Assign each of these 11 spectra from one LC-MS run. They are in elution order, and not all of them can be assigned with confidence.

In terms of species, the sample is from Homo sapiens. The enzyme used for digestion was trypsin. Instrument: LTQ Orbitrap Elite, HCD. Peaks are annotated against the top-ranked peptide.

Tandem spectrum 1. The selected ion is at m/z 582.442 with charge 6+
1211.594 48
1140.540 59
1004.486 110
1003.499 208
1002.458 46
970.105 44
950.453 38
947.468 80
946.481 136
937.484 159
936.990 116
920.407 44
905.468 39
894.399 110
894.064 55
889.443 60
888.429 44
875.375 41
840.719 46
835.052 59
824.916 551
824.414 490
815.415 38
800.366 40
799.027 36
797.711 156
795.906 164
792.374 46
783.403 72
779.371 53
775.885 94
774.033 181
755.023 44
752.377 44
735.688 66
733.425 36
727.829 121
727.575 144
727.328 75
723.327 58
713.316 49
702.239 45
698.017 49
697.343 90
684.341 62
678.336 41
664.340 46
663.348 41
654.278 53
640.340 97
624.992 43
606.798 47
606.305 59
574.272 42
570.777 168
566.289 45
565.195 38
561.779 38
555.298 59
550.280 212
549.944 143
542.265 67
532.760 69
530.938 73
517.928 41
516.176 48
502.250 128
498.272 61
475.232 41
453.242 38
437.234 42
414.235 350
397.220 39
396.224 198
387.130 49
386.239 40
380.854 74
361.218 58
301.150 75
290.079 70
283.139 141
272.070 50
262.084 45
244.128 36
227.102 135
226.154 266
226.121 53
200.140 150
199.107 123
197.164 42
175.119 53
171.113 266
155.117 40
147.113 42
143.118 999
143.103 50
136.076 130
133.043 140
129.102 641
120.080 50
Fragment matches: 175.119 -> y1+ | 361.218 -> y3+ | 555.298 -> y4+ | 684.341 -> y5+ | 783.403 -> y6+ | 946.481 -> y7+ | 1003.499 -> y8+ | 502.250 -> y8++ | 1140.540 -> y9+ | 570.777 -> y9++ | 380.854 -> y9+++ | 1211.594 -> y10+ | 606.305 -> y10++ | 775.885 -> y13++ | 824.414 -> y14++ | 549.944 -> y14+++ | 936.990 -> y16++ | 624.992 -> y16+++ | 678.336 -> y17+++ | 697.343 -> y18+++ | 735.688 -> y19+++ | 774.033 -> y20+++ | 797.711 -> y21+++ | 840.719 -> y22+++ | 894.064 -> y23+++ | 171.113 -> b2+ | 561.779 -> y9-H2O++ | 815.415 -> y14-H2O++ | 453.242 -> b5-H2O+ | 143.118 -> a2+ | 200.140 -> a3+ | 199.107 -> int. PE-CO | 226.154 -> int. PK | 227.102 -> int. PE | 244.128 -> int. DK | 262.084 -> int. EC(+57.02)-CO | 272.070 -> int. EC(+57.02)-H2O | 290.079 -> int. EC(+57.02) | 301.150 -> int. GDK | 387.130 -> int. PEC(+57.02) | 414.235 -> int. GDKL | 437.234 -> int. PPEI | 516.176 -> int. PEC(+57.02)E | 702.239 -> int. PEC(+57.02)EAD | 133.043 -> C(cam) immonium | 136.076 -> Y immonium | 550.280 -> y14+++ M+1 | 824.916 -> y14++ M+1 | 894.399 -> y23+++ M+1 | 937.484 -> y16++ M+1
Proposed peptides:
* AVGDKLPEC(+57.02)EADDGC(+57.02)PKPPEIAHGYVEH(+57.02)SVR 70%
* AVGDKLPEC(+57.02)EADDGC(+57.02)PKPPEIAHGYVE(+57.02)HSVR 5%
The doubt is over which residue is modified.
Neutral mass: 3488.608 Da

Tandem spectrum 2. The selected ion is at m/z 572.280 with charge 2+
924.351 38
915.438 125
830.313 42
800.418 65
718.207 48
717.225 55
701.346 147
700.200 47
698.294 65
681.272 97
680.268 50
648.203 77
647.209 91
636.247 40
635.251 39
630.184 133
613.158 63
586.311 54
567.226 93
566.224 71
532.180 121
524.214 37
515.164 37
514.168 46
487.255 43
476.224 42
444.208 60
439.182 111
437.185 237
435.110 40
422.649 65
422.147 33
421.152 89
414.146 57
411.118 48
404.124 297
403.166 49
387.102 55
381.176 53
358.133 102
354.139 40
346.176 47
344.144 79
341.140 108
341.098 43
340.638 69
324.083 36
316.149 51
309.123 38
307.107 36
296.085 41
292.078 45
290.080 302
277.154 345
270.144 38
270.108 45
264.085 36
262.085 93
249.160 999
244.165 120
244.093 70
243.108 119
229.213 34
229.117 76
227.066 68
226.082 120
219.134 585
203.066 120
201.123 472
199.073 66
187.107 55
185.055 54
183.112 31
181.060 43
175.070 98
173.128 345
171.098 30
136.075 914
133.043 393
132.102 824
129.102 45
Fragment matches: 244.165 -> y2+ | 487.255 -> y4+ | 586.311 -> y5+ | 701.346 -> y6+ | 800.418 -> y7+ | 915.438 -> y8+ | 229.117 -> b2+ | 344.144 -> b3+ | 129.102 -> y1-H2O+ | 201.123 -> a2+ | 316.149 -> a3+
Proposed peptides:
* DLDVDVDQPK 85%
PTMs: none | Matched intensity: 12% | Neutral mass: 1142.545 Da | Termini: one end was not made by the enzyme | Order not fixed by the main ion series: D1-L2, D7-Q8, P9-K10

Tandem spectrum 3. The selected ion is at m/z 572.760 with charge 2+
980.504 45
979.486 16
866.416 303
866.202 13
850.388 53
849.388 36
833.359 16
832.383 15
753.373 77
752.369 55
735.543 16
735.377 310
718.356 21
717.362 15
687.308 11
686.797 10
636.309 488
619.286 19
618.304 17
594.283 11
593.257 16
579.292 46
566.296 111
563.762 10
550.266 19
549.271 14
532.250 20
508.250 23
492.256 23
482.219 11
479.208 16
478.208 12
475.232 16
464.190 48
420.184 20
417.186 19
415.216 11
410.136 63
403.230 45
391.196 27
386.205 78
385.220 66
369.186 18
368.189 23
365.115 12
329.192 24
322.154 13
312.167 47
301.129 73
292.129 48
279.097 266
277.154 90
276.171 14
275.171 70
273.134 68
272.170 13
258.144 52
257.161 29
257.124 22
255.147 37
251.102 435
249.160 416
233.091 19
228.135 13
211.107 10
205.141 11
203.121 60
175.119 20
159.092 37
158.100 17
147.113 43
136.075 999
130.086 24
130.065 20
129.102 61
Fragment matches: 175.119 -> y1+ | 272.170 -> y2+ | 329.192 -> y3+ | 492.256 -> y4+ | 579.292 -> y5+ | 636.309 -> y6+ | 735.377 -> y7+ | 368.189 -> y7++ | 866.416 -> y8+ | 279.097 -> b2+ | 410.136 -> b3+ | 255.147 -> y2-NH3+ | 312.167 -> y3-NH3+ | 475.232 -> y4-NH3+ | 618.304 -> y6-H2O+ | 619.286 -> y6-NH3+ | 717.362 -> y7-H2O+ | 718.356 -> y7-NH3+ | 849.388 -> y8-NH3+ | 251.102 -> a2+ | 136.075 -> Y immonium
Proposed peptides:
* DYMVGSYGPR 99%
PTMs: none | Matched intensity: 60% | Neutral mass: 1143.505 Da | Termini: one end was not made by the enzyme | Order not fixed by the main ion series: D1-Y2

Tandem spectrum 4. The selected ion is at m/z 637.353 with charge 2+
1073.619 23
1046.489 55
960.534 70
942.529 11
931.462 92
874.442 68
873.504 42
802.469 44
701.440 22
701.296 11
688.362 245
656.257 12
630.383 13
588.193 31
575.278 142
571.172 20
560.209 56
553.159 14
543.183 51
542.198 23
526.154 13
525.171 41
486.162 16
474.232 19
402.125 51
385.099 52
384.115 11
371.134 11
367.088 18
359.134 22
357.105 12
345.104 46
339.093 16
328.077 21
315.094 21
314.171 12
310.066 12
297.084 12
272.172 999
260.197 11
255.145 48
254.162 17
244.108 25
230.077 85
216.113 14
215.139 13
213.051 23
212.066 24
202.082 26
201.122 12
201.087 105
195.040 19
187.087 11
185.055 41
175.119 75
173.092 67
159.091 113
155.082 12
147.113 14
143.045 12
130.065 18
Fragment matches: 147.113 -> y1+ | 260.197 -> y2+ | 630.383 -> y5+ | 802.469 -> y7+ | 873.504 -> y8+ | 960.534 -> y9+ | 1073.619 -> y10+ | 201.087 -> b2+ | 314.171 -> b3+ | 942.529 -> y9-H2O+ | 173.092 -> a2+
Proposed peptides:
* AELSATAQEIIK 90%
PTMs: none | Matched intensity: 13% | Neutral mass: 1272.691 Da | Termini: one end was not made by the enzyme | Order not fixed by the main ion series: A1-E2, T6-A7, Q8-I10

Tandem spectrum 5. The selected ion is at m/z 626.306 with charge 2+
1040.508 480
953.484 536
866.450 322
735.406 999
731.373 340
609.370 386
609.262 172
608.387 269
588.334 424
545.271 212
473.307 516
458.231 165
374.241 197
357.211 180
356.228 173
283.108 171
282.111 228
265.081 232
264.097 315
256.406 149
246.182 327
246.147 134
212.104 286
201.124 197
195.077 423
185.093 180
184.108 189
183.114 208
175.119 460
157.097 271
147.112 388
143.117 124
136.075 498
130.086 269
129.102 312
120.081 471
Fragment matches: 147.112 -> y1+ | 246.182 -> y2+ | 374.241 -> y3+ | 473.307 -> y4+ | 588.334 -> y5+ | 735.406 -> y6+ | 866.450 -> y7+ | 953.484 -> y8+ | 1040.508 -> y9+ | 212.104 -> b2+ | 129.102 -> y1-H2O+ | 130.086 -> y1-NH3+ | 356.228 -> y3-H2O+ | 357.211 -> y3-NH3+ | 195.077 -> b2-NH3+ | 282.111 -> b3-NH3+ | 184.108 -> a2+ | 157.097 -> int. PS-CO | 185.093 -> int. PS | 120.081 -> F immonium
Proposed peptides:
* NPSSMFDVQVK 99%
PTMs: none | Matched intensity: 64% | Neutral mass: 1250.597 Da | Termini: one end was not made by the enzyme | Order not fixed by the main ion series: N1-P2

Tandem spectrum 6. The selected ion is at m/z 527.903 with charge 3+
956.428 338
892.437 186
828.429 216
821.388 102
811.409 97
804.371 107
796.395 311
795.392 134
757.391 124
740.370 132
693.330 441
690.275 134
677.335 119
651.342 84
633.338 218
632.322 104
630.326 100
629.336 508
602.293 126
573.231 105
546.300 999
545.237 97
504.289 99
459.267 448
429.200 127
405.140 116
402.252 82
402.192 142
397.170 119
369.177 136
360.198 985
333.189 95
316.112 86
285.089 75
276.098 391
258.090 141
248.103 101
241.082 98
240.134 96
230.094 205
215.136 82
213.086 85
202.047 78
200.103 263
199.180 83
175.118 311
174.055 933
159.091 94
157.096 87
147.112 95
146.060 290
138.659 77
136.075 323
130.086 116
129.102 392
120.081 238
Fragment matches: 175.118 -> y1+ | 360.198 -> y3+ | 459.267 -> y4+ | 546.300 -> y5+ | 693.330 -> y6+ | 821.388 -> y7+ | 892.437 -> y8+ | 276.098 -> b2+ | 405.140 -> b3+ | 690.275 -> b6+ | 629.336 -> y6-CH4SO+ | 757.391 -> y7-CH4SO+ | 804.371 -> y7-NH3+ | 402.192 -> y7-H2O++ | 828.429 -> y8-CH4SO+ | 258.090 -> b2-H2O+ | 248.103 -> a2+ | 316.112 -> int. EEG | 159.091 -> W immonium
Proposed peptides:
* GW(+31.99)EEGVAQM(+15.99)SVGQR 90%
PTMs: dioxidation on W2 and oxidation on M9 | Matched intensity: 47% | Neutral mass: 1580.687 Da | Order not fixed by the main ion series: G1-W2, E4-V6, G12-Q13

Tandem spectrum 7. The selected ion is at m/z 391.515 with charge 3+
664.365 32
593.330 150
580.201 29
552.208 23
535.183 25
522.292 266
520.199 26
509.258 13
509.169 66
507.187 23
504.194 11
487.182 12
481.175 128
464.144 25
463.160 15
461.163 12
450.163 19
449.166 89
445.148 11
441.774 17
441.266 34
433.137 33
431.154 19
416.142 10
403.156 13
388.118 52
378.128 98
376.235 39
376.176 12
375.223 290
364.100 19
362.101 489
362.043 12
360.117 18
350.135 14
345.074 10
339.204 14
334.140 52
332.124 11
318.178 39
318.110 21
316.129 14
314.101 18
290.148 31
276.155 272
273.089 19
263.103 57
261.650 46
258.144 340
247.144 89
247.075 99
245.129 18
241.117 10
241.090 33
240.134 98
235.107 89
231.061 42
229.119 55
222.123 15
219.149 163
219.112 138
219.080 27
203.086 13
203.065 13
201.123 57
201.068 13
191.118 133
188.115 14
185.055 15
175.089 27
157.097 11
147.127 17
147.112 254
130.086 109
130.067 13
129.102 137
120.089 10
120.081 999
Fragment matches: 147.112 -> y1+ | 276.155 -> y2+ | 375.223 -> y3+ | 188.115 -> y3++ | 522.292 -> y4+ | 261.650 -> y4++ | 593.330 -> y5+ | 664.365 -> y6+ | 247.075 -> b2+ | 362.101 -> b3+ | 509.169 -> b4+ | 580.201 -> b5+ | 129.102 -> y1-H2O+ | 130.086 -> y1-NH3+ | 258.144 -> y2-H2O+ | 130.067 -> y2-NH3++ | 219.080 -> a2+ | 481.175 -> a4+ | 552.208 -> a5+ | 191.118 -> int. FA-CO | 201.123 -> int. VE-CO | 203.065 -> int. DD-CO | 219.112 -> int. FA | 219.149 -> int. FV-CO | 229.119 -> int. VE | 231.061 -> int. DD | 235.107 -> int. DF-CO | 247.144 -> int. FV | 263.103 -> int. DF | 290.148 -> int. FAA | 318.178 -> int. AFV | 334.140 -> int. DFA | 378.128 -> int. DDF | 449.166 -> int. DDFA | 120.081 -> F immonium
Proposed peptides:
* MDDFAAFVEK 99%
PTMs: none | Matched intensity: 85% | Neutral mass: 1171.523 Da | Termini: one end was not made by the enzyme | Order not fixed by the main ion series: M1-D2

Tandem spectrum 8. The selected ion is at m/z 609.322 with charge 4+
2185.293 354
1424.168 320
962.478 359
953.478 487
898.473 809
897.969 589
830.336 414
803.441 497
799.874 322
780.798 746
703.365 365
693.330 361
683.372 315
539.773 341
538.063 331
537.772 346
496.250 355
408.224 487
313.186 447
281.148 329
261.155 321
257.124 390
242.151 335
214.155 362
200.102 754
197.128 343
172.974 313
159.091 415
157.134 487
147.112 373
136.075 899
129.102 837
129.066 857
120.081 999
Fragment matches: 147.112 -> y1+ | 261.155 -> y2+ | 408.224 -> y3+ | 803.441 -> y7+ | 703.365 -> y13++ | 897.969 -> y16++ | 129.066 -> b2+ | 200.102 -> b3+ | 129.102 -> y1-H2O+ | 953.478 -> y17-NH3++ | 257.124 -> int. GAQ | 313.186 -> int. QAL | 120.081 -> F immonium | 898.473 -> y16++ M+1
Proposed peptides:
* AGAQALQLFESHAGHLGPQLFNK 90%
PTMs: none | Matched intensity: 51% | Neutral mass: 2433.259 Da | Termini: one end was not made by the enzyme | Order not fixed by the main ion series: A1-G2, Q4-Q7, L8-E10, S11-L16, G17-L20

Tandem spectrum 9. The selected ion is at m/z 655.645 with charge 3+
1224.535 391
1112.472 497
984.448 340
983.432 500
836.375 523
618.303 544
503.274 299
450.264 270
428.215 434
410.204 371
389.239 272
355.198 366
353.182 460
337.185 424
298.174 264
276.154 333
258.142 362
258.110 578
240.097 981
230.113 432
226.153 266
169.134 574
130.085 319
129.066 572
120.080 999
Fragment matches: 276.154 -> y2+ | 389.239 -> y3+ | 503.274 -> y4+ | 618.303 -> y5+ | 836.375 -> y6+ | 983.432 -> y7+ | 1112.472 -> y8+ | 258.110 -> b2+ | 428.215 -> b4+ | 130.085 -> y1-NH3+ | 258.142 -> y2-H2O+ | 240.097 -> b2-H2O+ | 353.182 -> b3-H2O+ | 410.204 -> b4-H2O+ | 230.113 -> a2+ | 298.174 -> int. PVT | 355.198 -> int. GPVT | 120.080 -> F immonium
Proposed peptides:
* EQLGPVTQEFW(+31.99)DNLEK 90%
PTMs: dioxidation on W11 | Matched intensity: 75% | Neutral mass: 1963.913 Da | Order not fixed by the main ion series: E1-Q2, L3-G4, P5-Q8, E15-K16

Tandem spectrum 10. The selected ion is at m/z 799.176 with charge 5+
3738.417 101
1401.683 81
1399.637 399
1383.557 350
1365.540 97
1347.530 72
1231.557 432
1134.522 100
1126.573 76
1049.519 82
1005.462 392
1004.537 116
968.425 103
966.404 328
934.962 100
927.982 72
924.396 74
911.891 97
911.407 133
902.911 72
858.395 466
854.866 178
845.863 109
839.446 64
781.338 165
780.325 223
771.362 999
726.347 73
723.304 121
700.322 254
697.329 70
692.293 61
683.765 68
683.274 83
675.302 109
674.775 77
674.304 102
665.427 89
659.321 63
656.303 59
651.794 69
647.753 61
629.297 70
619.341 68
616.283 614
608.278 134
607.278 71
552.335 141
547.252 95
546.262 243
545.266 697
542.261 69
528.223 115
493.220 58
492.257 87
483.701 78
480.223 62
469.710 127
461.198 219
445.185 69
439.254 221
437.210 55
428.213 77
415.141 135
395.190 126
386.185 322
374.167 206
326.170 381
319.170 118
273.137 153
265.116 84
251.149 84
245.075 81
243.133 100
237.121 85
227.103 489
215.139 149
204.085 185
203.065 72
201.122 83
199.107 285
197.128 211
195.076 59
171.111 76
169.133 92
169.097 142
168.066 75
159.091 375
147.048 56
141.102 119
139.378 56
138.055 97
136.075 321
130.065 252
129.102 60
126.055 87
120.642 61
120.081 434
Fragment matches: 319.170 -> y3+ | 545.266 -> y5+ | 273.137 -> y5++ | 674.304 -> y6+ | 771.362 -> y7+ | 386.185 -> y7++ | 858.395 -> y8+ | 1005.462 -> y9+ | 1231.557 -> y11+ | 616.283 -> y11++ | 651.794 -> y12++ | 1399.637 -> y13+ | 700.322 -> y13++ | 251.149 -> b2+ | 480.223 -> b4+ | 608.278 -> b5+ | 723.304 -> b6+ | 780.325 -> b7+ | 966.404 -> b8+ | 483.701 -> b8++ | 1383.557 -> b13+ | 854.866 -> b16++ | 911.407 -> b17++ | 656.303 -> y6-H2O+ | 607.278 -> y11-H2O++ | 647.753 -> b12-H2O++ | 1365.540 -> b13-H2O+ | 683.274 -> b13-H2O++ | 683.765 -> b13-NH3++ | 781.338 -> b15-H2O++ | 845.863 -> b16-H2O++ | 141.102 -> int. AP-CO | 169.097 -> int. AP | 169.133 -> int. PV-CO | 197.128 -> int. PV | 199.107 -> int. PE-CO | 201.122 -> int. LS | 203.065 -> int. DS | 215.139 -> int. TL | 227.103 -> int. PE | 243.133 -> int. EL | 245.075 -> int. DE | 326.170 -> int. PVE | 395.190 -> int. PAPE | 439.254 -> int. PVEL | 542.261 -> int. PAPEF | 552.335 -> int. PVELI | 665.427 -> int. PVELIL | 120.081 -> F immonium | 159.091 -> W immonium
Proposed peptides:
* LHDNQN(+0.98)GWSGDSAPVELILSDETLPAPEFSPEPESGR 98%
PTMs: deamidation on N6 | Matched intensity: 70% | Neutral mass: 3990.844 Da | Order not fixed by the main ion series: L1-H2, D3-N4, S9-A13, P14-E16, I18-L24, P27-E28, P33-E34, S35-R37

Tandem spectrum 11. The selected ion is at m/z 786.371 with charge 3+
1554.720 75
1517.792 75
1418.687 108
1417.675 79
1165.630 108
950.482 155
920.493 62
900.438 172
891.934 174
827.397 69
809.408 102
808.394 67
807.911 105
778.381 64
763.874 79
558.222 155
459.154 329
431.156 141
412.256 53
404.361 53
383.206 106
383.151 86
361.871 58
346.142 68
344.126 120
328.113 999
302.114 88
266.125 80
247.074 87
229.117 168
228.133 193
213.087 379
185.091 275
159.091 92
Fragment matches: 383.206 -> y3+ | 809.408 -> y7+ | 1165.630 -> y10+ | 900.438 -> y14++ | 213.087 -> b2+ | 328.113 -> b3+ | 459.154 -> b4+ | 558.222 -> b5+ | 228.133 -> y2-H2O+ | 229.117 -> y2-NH3+ | 891.934 -> y14-NH3++ | 185.091 -> a2+ | 431.156 -> a4+ | 247.074 -> int. DM | 266.125 -> int. HQ | 302.114 -> int. WD | 344.126 -> int. PDM | 346.142 -> int. DMV | 159.091 -> W immonium
Proposed peptides:
* DPDMVWDFWSLRPESLHQV 90%
PTMs: none | Matched intensity: 76% | Neutral mass: 2356.091 Da | Termini: one end was not made by the enzyme | Order not fixed by the main ion series: D1-P2, W6-W9, S10-R12, P13-L16, H17-V19